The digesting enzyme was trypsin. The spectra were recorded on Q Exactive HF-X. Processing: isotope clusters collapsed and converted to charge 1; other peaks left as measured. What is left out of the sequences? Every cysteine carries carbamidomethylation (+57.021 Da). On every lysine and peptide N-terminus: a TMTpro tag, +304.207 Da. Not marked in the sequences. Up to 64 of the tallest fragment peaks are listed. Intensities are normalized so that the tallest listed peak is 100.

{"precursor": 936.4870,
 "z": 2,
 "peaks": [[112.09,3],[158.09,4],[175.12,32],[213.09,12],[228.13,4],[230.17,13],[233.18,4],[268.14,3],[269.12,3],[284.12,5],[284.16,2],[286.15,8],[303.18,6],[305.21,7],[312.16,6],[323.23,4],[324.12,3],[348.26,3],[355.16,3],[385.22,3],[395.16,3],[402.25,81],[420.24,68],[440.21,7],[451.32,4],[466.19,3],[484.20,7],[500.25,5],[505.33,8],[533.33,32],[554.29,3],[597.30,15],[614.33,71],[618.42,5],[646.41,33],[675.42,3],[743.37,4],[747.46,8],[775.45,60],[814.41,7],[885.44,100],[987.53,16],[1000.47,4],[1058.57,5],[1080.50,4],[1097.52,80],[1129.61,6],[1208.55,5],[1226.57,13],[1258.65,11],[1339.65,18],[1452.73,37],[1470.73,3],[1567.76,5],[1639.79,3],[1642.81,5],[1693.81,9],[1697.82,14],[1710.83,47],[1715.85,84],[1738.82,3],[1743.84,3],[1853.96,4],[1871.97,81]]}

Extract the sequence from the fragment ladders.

The precursor, m/z 936.4870 with charge state 2+, has neutral mass 1870.959 Da.

In the y series, reading runs from the C-terminus and begins at water plus a proton (19.018):
y1 175.12: +156.10 = R
y2 303.18: +128.06 = Q
y3 402.25: +99.07 = V
y5 614.33: +212.08 = perhaps D + P (order unknown)
y6 743.37: +129.04 = E
y7 814.41: +71.04 = A
y8 885.44: +71.03 = A
y9 1000.47: +115.03 = D
y10 1097.52: +97.05 = P
y11 1226.57: +129.05 = E
y12 1339.65: +113.08 = L/I
y13 1452.73: +113.08 = L/I
The whole peptide (MH+) lies 419.24 above the last y ion, matching D with the terminal +304.21

The b series goes from the N-terminus, and its starting value is a proton (1.007):
b1 420.24: +419.23 = D with the terminal +304.21
b2 533.33: +113.09 = L/I
b3 646.41: +113.08 = L/I
b4 775.45: +129.04 = E
b6 987.53: +212.08 = perhaps D + P (order unknown)
b7 1058.57: +71.04 = A
b8 1129.61: +71.04 = A
b9 1258.65: +129.04 = E
b11 1470.73: +212.08 = perhaps D + P (order unknown)
From the end of the b ladder to the whole peptide (MH+, less water): 383.23 = an unassigned stretch

Reading, N- to C-terminus: DLLEPDAAE{212.08}VQR (unresolved stretches are given as masses). Leu and Ile weigh the same, so both are written L.

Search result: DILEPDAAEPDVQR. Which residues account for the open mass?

PD weighs 212.080, for the gap of 212.08.
Peptide mass: 1870.960 Da (calculated).

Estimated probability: 99%
Peak annotations: 175.12 (y_1 +R), 303.18 (y_2 +Q), 402.25 (y_3 +V), 614.33 (y_5 +PD), 743.37 (y_6 +E), 814.41 (y_7 +A), 885.44 (y_8 +A), 1000.47 (y_9 +D), 1097.52 (y_10 +P), 1226.57 (y_11 +E), 1339.65 (y_12 +L), 1452.73 (y_13 +I), 420.24 (b_1 +D), 533.33 (b_2 +I), 646.41 (b_3 +L), 775.45 (b_4 +E), 987.53 (b_6 +PD), 1058.57 (b_7 +A), 1129.61 (b_8 +A), 1258.65 (b_9 +E), 1470.73 (b_11 +PD), 158.09 (y_1-NH3), 286.15 (y_2-NH3), 385.22 (y_3-NH3), 500.25 (y_4-NH3), 597.30 (y_5-NH3), 1080.50 (y_10-NH3), 1208.55 (y_11-H2O), 505.33 (a_2), 618.42 (a_3), 747.46 (a_4), 1871.97 (parent), 213.09 (int. PD), 228.13 (int. VQ), 284.12 (int. PDA), 312.16 (int. PDV), 355.16 (int. PDAA), 440.21 (int. PDVQ), 484.20 (int. PDAAE), 112.09 (imm R-NH3), 305.21 (intact tag)